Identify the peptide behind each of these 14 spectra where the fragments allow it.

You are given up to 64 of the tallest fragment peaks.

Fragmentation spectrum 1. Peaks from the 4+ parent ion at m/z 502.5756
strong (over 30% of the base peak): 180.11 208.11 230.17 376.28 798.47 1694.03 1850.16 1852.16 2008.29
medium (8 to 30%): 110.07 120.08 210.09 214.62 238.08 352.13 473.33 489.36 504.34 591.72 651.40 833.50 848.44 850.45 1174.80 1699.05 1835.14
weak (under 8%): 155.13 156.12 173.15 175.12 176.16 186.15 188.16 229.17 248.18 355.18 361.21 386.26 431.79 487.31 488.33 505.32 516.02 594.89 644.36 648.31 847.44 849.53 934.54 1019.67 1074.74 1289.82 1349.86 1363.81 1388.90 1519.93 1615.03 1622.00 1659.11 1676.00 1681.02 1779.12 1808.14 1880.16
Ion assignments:
376.28: y1 +K[TMT6plex]
489.36: y2 +L
1174.80: y6
1289.82: y7 +D
361.21: b1 +[TMT6plex]-M
833.50: b3 +K[TMT6plex]D
934.54: b4 +T
230.17: cleaved tag
Leading candidate: [TMT6plex]-MK[TMT6plex]DTVQK[TMT6plex]LK[TMT6plex]
Confidence: highly likely
Modified residues: a TMT 6/10/11-plex tag on the N-terminus, a TMT 6/10/11-plex tag on K2, a TMT 6/10/11-plex tag on K7 and a TMT 6/10/11-plex tag on K9
Intensity explained: 17%

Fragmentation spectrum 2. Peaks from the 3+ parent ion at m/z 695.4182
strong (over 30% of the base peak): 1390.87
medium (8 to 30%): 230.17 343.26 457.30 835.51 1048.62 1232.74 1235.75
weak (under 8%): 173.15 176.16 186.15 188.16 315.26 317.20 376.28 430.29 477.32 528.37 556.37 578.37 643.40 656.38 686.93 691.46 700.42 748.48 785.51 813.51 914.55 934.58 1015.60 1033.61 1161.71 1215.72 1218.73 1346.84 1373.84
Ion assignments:
376.28: y1 +K[TMT6plex]
1218.73: y7
317.20: b1 +[TMT6plex]-S
430.29: b2 +I
656.38: b4 +PE
1033.61: y5-NH3
230.17: cleaved tag
Leading candidate: [TMT6plex]-SIPEPLPAADMK[TMT6plex]K[TMT6plex]
Confidence: highly likely
Modified residues: a TMT 6/10/11-plex tag on the N-terminus, a TMT 6/10/11-plex tag on K12 and a TMT 6/10/11-plex tag on K13
Intensity explained: 16%

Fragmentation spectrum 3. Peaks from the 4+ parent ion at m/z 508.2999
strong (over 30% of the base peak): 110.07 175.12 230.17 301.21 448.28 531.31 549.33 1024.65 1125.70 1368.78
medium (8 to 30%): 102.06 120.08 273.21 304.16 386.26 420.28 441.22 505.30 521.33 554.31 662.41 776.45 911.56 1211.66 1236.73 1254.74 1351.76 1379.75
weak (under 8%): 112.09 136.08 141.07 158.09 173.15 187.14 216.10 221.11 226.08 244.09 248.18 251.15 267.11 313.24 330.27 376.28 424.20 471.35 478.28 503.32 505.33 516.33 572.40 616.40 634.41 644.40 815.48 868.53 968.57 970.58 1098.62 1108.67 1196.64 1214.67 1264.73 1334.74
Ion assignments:
175.12: y1 +R
304.16: y2 +E
441.22: y3 +H
221.11: y3^2+
554.31: y4 +I
911.56: y5 +K[TMT6plex]
1024.65: y6 +L
1125.70: y7 +T
1254.74: y8 +E
1368.78: y9 +N
301.21: b1 +[TMT6plex]-A
448.28: b2 +F
549.33: b3 +T
662.41: b4 +L
776.45: b5 +N
158.09: y1-NH3
424.20: y3-NH3
1108.67: y7-NH3
1236.73: y8-H2O
1351.76: y9-NH3
531.31: b3-H2O
644.40: b4-H2O
273.21: a1
420.28: a2
521.33: a3
634.41: a4
216.10: int NE-CO
226.08: int NE-H2O
244.09: int NE
251.15: int IH
267.11: int HE
471.35: int LK[TMT6plex]
572.40: int TLK[TMT6plex]
102.06: E immonium
110.07: H immonium
112.09: R-NH3 immonium
120.08: F immonium
230.17: cleaved tag
Leading candidate: [TMT6plex]-AFTLNETLK[TMT6plex]IHER
Confidence: almost certain
Modified residues: a TMT 6/10/11-plex tag on the N-terminus and a TMT 6/10/11-plex tag on K9
Intensity explained: 85%

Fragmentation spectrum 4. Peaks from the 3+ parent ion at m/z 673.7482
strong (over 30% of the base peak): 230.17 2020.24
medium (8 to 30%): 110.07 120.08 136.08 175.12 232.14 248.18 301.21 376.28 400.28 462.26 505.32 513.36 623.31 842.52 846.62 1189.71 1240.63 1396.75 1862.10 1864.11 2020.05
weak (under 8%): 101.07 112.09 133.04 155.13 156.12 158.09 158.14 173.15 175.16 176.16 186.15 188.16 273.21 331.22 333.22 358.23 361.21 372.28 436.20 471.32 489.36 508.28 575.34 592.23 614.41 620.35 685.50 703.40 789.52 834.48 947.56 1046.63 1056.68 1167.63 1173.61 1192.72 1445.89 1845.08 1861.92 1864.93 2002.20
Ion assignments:
376.28: y1 +K[TMT6plex]
489.36: y2 +L
846.62: y3 +K[TMT6plex]
331.22: b1 +[TMT6plex]-T
462.26: b2 +M
575.34: b3 +I
703.40: b4 +Q
1173.61: b8
101.07: Q immonium
230.17: cleaved tag
Leading candidate: [TMT6plex]-TMIQLQNDK[TMT6plex]LK[TMT6plex]
Confidence: highly likely
Modified residues: a TMT 6/10/11-plex tag on the N-terminus, a TMT 6/10/11-plex tag on K9 and a TMT 6/10/11-plex tag on K11
Intensity explained: 26%

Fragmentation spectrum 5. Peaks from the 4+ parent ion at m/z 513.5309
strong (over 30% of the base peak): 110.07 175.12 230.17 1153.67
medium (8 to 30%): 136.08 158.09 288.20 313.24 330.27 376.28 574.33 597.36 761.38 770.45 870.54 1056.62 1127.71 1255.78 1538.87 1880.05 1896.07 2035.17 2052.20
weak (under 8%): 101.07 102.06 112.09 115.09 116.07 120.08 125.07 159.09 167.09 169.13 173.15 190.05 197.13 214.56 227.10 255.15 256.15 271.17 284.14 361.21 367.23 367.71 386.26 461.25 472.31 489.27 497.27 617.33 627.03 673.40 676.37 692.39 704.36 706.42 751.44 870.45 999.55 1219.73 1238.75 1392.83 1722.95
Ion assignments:
175.12: y1 +R
870.54: y6
1056.62: y7 +W
1153.67: y8 +P
361.21: b1 +[TMT6plex]-M
489.27: b2 +Q
617.33: b3 +Q
704.36: b4 +S
761.38: b5 +G
158.09: y1-NH3
255.15: y2-NH3
676.37: a4
101.07: Q immonium
110.07: H immonium
112.09: R-NH3 immonium
159.09: W immonium
230.17: cleaved tag
Leading candidate: [TMT6plex]-MQQSGHPWSGPK[TMT6plex]PR
Confidence: almost certain
Modified residues: a TMT 6/10/11-plex tag on the N-terminus and a TMT 6/10/11-plex tag on K12
Intensity explained: 49%

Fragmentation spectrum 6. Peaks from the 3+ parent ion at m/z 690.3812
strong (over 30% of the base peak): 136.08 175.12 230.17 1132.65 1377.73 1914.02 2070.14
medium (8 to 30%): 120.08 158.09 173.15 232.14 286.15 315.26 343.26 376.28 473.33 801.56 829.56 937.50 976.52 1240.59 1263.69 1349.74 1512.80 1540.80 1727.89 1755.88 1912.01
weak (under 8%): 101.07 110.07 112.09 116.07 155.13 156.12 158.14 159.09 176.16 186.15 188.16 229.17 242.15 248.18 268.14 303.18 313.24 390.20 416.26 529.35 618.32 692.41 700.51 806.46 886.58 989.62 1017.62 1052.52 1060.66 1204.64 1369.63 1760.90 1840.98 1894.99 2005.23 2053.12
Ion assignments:
175.12: y1 +R
303.18: y2 +Q
416.26: y3 +I
529.35: y4 +I
692.41: y5 +Y
806.46: y6 +N
937.50: y7 +M
1052.52: y8 +D
1240.59: y10 +GM
1369.63: y11 +E
343.26: b1 +[TMT6plex]-I
700.51: b2 +K[TMT6plex]
829.56: b3 +E
886.58: b4 +G
1017.62: b5 +M
1132.65: b6 +D
1263.69: b7 +M
1377.73: b8 +N
1540.80: b9 +Y
158.09: y1-NH3
286.15: y2-NH3
315.26: a1
801.56: a3
989.62: a5
1349.74: a8
1512.80: a9
242.15: int IQ
101.07: Q immonium
112.09: R-NH3 immonium
136.08: Y immonium
230.17: cleaved tag
Leading candidate: [TMT6plex]-IK[TMT6plex]EGMDMNYIIQR
Confidence: almost certain
Modified residues: a TMT 6/10/11-plex tag on the N-terminus and a TMT 6/10/11-plex tag on K2
Intensity explained: 64%

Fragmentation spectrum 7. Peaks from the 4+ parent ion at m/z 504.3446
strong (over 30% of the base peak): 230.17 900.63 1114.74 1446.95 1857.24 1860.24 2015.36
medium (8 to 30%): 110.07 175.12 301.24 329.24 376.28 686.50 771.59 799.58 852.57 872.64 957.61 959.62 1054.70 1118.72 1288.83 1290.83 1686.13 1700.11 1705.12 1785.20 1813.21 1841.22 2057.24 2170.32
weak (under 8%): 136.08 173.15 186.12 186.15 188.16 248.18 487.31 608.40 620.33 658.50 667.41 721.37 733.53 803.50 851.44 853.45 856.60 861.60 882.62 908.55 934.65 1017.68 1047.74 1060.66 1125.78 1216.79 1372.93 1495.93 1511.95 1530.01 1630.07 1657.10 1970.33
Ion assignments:
376.28: y1 +K[TMT6plex]
733.53: y2 +K[TMT6plex]
861.60: y3 +Q
1017.68: y5 +GV
1114.74: y6 +P
608.40: y7^2+ +T
1686.13: y9 +K[TMT6plex]L
329.24: b1 +[TMT6plex]-V
686.50: b2 +K[TMT6plex]
799.58: b3 +L
900.63: b4 +T
1054.70: b6 +PG
882.62: b4-H2O
301.24: a1
658.50: a2
771.59: a3
872.64: a4
230.17: cleaved tag
Leading candidate: [TMT6plex]-VK[TMT6plex]LTPGVQK[TMT6plex]K[TMT6plex]
Confidence: almost certain
Modified residues: a TMT 6/10/11-plex tag on the N-terminus, a TMT 6/10/11-plex tag on K2, a TMT 6/10/11-plex tag on K9 and a TMT 6/10/11-plex tag on K10
Intensity explained: 33%

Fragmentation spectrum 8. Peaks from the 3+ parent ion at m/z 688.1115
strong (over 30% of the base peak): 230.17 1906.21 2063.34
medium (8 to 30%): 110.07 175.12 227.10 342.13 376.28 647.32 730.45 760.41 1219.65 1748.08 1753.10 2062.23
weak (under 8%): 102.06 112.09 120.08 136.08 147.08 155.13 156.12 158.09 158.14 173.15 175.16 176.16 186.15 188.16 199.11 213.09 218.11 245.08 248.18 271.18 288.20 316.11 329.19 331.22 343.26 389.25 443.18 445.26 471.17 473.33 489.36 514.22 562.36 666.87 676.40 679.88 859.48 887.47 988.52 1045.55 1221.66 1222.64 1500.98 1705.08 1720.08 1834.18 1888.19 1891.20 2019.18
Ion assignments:
376.28: y1 +K[TMT6plex]
562.36: y2 +W
676.40: y3 +N
1720.08: y8
343.26: b1 +[TMT6plex]-L
1500.98: b7
102.06: E immonium
230.17: cleaved tag
Leading candidate: [TMT6plex]-LK[TMT6plex]TVK[TMT6plex]ENWK[TMT6plex]
Confidence: highly likely
Modified residues: a TMT 6/10/11-plex tag on the N-terminus, a TMT 6/10/11-plex tag on K2, a TMT 6/10/11-plex tag on K5 and a TMT 6/10/11-plex tag on K9
Intensity explained: 20%

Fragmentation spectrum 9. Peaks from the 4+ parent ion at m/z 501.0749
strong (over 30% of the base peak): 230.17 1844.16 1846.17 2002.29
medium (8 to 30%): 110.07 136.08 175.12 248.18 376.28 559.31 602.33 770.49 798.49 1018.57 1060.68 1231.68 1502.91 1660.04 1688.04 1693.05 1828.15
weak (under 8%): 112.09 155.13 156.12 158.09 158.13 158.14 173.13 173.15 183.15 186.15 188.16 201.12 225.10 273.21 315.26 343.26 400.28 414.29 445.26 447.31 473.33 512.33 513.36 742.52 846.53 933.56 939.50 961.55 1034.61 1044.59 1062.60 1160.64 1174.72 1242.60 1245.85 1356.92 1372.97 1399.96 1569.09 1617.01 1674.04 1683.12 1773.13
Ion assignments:
175.12: y1 +R
602.33: y6
343.26: b1 +[TMT6plex]-I
400.28: b2 +G
513.36: b3 +L
1399.96: b7
1683.12: b10 +PVS
158.09: y1-NH3
315.26: a1
112.09: R-NH3 immonium
230.17: cleaved tag
Leading candidate: [TMT6plex]-IGLATK[TMT6plex]K[TMT6plex]PVSSGR
Confidence: highly likely
Modified residues: a TMT 6/10/11-plex tag on the N-terminus, a TMT 6/10/11-plex tag on K6 and a TMT 6/10/11-plex tag on K7
Intensity explained: 17%

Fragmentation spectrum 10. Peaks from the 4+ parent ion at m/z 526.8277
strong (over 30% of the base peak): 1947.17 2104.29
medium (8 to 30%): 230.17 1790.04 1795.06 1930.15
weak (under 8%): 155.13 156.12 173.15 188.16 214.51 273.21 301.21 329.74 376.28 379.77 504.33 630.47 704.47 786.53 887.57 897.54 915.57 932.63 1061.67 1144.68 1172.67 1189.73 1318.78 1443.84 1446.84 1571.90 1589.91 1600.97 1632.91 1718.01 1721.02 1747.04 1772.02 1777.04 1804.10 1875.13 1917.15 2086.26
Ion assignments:
376.28: y1 +K[TMT6plex]
504.33: y2 +Q
932.63: y4 +AK[TMT6plex]
1061.67: y5 +E
1189.73: y6 +Q
1318.78: y7 +E
1446.84: y8 +Q
1804.10: y9 +K[TMT6plex]
301.21: b1 +[TMT6plex]-A
329.74: b2^2+ +K[TMT6plex]
786.53: b3 +Q
915.57: b4 +E
1172.67: b6 +QE
1600.97: b8 +AK[TMT6plex]
273.21: a1
630.47: a2
887.57: a4
1144.68: a6
2104.29: parent
230.17: cleaved tag
Leading candidate: [TMT6plex]-AK[TMT6plex]QEQEAK[TMT6plex]QK[TMT6plex]
Confidence: highly likely
Modified residues: a TMT 6/10/11-plex tag on the N-terminus, a TMT 6/10/11-plex tag on K2, a TMT 6/10/11-plex tag on K8 and a TMT 6/10/11-plex tag on K10
Intensity explained: 43%

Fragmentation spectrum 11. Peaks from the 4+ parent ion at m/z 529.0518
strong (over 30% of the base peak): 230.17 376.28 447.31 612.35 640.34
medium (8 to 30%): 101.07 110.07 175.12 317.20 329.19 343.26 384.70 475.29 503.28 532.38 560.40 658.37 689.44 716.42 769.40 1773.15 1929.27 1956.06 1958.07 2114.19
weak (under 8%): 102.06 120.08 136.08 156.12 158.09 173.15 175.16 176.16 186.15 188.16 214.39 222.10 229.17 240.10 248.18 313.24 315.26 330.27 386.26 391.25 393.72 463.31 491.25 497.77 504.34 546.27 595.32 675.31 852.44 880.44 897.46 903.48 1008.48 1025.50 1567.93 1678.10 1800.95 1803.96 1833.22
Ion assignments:
175.12: y1 +R
532.38: y2 +K[TMT6plex]
1567.93: y9
546.27: b3 +[TMT6plex]-NSD
675.31: b4 +E
158.09: y1-NH3
102.06: E immonium
120.08: F immonium
230.17: cleaved tag
Leading candidate: [TMT6plex]-NSDEVK[TMT6plex]SSFEK[TMT6plex]R
Confidence: highly likely
Modified residues: a TMT 6/10/11-plex tag on the N-terminus, a TMT 6/10/11-plex tag on K6 and a TMT 6/10/11-plex tag on K11
Intensity explained: 21%

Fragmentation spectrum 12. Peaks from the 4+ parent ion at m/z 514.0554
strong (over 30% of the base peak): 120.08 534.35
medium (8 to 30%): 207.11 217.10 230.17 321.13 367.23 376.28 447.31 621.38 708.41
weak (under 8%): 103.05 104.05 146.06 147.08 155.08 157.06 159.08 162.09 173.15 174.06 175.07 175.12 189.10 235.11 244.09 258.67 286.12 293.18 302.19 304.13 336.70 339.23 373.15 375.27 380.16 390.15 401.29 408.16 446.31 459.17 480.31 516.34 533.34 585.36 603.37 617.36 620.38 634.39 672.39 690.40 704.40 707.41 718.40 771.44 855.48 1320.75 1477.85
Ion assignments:
175.12: y1 +R
401.29: y3 +LL
617.36: y5 +TD
704.40: y6 +S
1320.75: y9 +C[Carbamidomethyl]K[TMT6plex]V
367.23: b1 +[TMT6plex]-H
480.31: b2 +L
634.39: b4 +PG
339.23: a1
230.17: cleaved tag
Leading candidate: [TMT6plex]-HLPGVC[Carbamidomethyl]K[TMT6plex]VSTDLLR
Confidence: highly likely
Modified residues: a TMT 6/10/11-plex tag on the N-terminus, carbamidomethylation on C6 and a TMT 6/10/11-plex tag on K7
Intensity explained: 11%

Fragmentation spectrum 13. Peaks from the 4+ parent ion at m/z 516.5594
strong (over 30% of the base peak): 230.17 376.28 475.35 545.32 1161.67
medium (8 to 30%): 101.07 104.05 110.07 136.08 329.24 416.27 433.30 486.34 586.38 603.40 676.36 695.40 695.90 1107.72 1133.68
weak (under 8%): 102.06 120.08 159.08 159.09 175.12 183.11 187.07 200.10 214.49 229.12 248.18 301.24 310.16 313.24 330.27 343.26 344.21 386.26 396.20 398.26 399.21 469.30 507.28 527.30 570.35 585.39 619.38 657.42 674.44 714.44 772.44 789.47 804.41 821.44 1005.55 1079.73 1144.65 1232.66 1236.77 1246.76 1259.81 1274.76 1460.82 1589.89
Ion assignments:
376.28: y1 +K[TMT6plex]
475.35: y2 +V
603.40: y3 +Q
674.44: y4 +A
789.47: y5 +D
1259.81: y7 +K[TMT6plex]L
329.24: b1 +[TMT6plex]-V
416.27: b2 +S
545.32: b3 +E
676.36: b4 +M
804.41: b5 +Q
1161.67: b6 +K[TMT6plex]
1274.76: b7 +L
695.40: b8^2+ +D
1460.82: b9 +A
585.39: y3-H2O
586.38: y3-NH3
657.42: y4-NH3
772.44: y5-NH3
398.26: b2-H2O
527.30: b3-H2O
1144.65: b6-NH3
301.24: a1
1133.68: a6
1246.76: a7
159.08: int DA-CO
187.07: int DA
200.10: int AQ
229.12: int LD
714.44: int QK[TMT6plex]LD
101.07: Q immonium
102.06: E immonium
104.05: M immonium
230.17: cleaved tag
695.90: b8^2+ iso1
Leading candidate: [TMT6plex]-VSEMQK[TMT6plex]LDAQVK[TMT6plex]
Confidence: almost certain
Modified residues: a TMT 6/10/11-plex tag on the N-terminus, a TMT 6/10/11-plex tag on K6 and a TMT 6/10/11-plex tag on K12
Intensity explained: 77%

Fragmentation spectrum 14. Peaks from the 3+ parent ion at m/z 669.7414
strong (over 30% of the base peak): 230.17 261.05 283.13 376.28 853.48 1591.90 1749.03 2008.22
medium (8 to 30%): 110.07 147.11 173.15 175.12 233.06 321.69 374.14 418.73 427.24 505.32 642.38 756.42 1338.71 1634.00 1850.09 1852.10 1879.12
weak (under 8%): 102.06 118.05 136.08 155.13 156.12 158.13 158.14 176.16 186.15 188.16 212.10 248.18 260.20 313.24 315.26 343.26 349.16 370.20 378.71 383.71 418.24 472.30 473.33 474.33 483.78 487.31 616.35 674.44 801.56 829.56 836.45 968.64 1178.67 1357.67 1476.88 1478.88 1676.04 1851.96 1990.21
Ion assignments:
376.28: y1 +K[TMT6plex]
505.32: y2 +E
642.38: y3 +H
321.69: y3^2+
756.42: y4 +N
378.71: y4^2+
343.26: b1 +[TMT6plex]-L
472.30: b2 +E
487.31: y2-H2O
370.20: y4-NH3^2+
315.26: a1
102.06: E immonium
110.07: H immonium
230.17: cleaved tag
Leading candidate: [TMT6plex]-LEQRIIGVINHEK[TMT6plex]
Confidence: about even
Other possibilities: [TMT6plex]-LEQRIIGVINEHK[TMT6plex] [less likely]

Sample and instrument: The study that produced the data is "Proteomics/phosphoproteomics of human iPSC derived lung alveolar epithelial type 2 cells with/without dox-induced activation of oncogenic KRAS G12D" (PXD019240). The biological source of the sample is Homo sapiens. Proteins were cut into peptides with trypsin. Source instrument: Q Exactive HF-X. These are deconvoluted peaks, so an ion of higher charge, the precursor included, can appear at its 1+ m/z.